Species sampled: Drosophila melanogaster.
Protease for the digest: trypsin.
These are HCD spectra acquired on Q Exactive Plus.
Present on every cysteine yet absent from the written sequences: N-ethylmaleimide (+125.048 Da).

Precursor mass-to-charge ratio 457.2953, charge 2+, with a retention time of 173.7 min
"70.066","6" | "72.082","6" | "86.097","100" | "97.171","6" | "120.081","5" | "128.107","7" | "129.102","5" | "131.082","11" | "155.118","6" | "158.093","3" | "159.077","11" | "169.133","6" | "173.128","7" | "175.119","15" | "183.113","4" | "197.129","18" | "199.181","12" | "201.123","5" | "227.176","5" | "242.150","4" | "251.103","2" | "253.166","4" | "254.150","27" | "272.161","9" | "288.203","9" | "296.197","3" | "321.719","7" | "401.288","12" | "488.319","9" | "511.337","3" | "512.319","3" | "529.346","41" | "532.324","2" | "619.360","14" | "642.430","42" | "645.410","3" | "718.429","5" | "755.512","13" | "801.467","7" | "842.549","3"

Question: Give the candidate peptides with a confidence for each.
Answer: ASLLQLLR
Confidence: 99%

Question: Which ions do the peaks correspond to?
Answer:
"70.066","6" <none> | "72.082","6" <none> | "86.097","100" <L/I immonium> | "97.171","6" <none> | "120.081","5" <none> | "128.107","7" <none> | "129.102","5" <none> | "131.082","11" <a2> | "155.118","6" <none> | "158.093","3" <y1-NH3> | "159.077","11" <b2> | "169.133","6" <none> | "173.128","7" <internal-SL-CO> | "175.119","15" <y1> | "183.113","4" <internal-SL-H2O> | "197.129","18" <none> | "199.181","12" <internal-LL-CO> | "201.123","5" <internal-SL> | "227.176","5" <internal-LL> | "242.150","4" <internal-LQ> | "251.103","2" <none> | "253.166","4" <none> | "254.150","27" <b3-H2O> | "272.161","9" <b3> | "288.203","9" <y2> | "296.197","3" <none> | "321.719","7" <y5++> | "401.288","12" <y3> | "488.319","9" <none> | "511.337","3" <y4-H2O> | "512.319","3" <y4-NH3> | "529.346","41" <y4> | "532.324","2" <none> | "619.360","14" <none> | "642.430","42" <y5> | "645.410","3" <none> | "718.429","5" <none> | "755.512","13" <y6> | "801.467","7" <none> | "842.549","3" <y7>

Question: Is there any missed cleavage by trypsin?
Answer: Missed cleavages: none.